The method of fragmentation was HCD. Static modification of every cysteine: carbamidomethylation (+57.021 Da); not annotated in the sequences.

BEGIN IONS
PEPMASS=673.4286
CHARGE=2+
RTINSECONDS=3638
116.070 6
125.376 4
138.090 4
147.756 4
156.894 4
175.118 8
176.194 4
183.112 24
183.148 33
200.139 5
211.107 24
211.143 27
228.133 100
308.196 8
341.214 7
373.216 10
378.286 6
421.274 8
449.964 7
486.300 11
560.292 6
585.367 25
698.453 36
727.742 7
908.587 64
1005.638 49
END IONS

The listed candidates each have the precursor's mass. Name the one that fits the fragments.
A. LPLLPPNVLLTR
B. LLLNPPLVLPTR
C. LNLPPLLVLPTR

C
Matched b and y ion counts: 2 for A, 5 for B and 9 for C.

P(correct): 0.99
Marked peaks: 175.118 [y1]; 183.148 [internal LP-28]; 200.139 [a2]; 211.107 [b2-17]; 211.143 [internal LP]; 228.133 [b2]; 308.196 [internal LPP]; 341.214 [b3]; 373.216 [y3]; 486.300 [y4]; 585.367 [y5]; 698.453 [y6]; 908.587 [y8]; 1005.638 [y9]